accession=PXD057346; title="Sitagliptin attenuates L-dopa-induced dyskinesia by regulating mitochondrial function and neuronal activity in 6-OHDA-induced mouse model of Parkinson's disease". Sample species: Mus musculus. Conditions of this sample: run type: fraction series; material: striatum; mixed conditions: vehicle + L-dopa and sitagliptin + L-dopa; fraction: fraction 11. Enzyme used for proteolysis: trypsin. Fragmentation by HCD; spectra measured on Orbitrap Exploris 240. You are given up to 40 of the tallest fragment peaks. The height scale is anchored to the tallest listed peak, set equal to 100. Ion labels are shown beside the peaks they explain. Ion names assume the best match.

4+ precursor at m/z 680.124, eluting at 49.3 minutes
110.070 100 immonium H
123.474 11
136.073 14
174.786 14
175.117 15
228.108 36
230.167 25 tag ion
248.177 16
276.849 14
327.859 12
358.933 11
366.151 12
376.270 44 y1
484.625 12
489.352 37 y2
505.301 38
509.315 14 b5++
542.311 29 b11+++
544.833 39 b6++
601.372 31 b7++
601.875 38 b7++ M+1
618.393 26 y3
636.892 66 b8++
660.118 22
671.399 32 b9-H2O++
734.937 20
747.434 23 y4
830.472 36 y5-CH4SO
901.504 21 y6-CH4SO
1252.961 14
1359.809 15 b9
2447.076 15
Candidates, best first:
1. [TMT6plex]-SK[TMT6plex]LETAIASHQQAM[Oxidation]EELK[TMT6plex] (confidence 0.99)
Modifications: a TMT 6/10/11-plex tag on the N-terminus, a TMT 6/10/11-plex tag on K2, oxidation on M14 and a TMT 6/10/11-plex tag on K18
Formula: C109[13C]12H204N27[15N]3O37S
Cleavages seen: 10 of 17
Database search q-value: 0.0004
Order taken from the database: S1-T5, H10-Q11, Q12-M14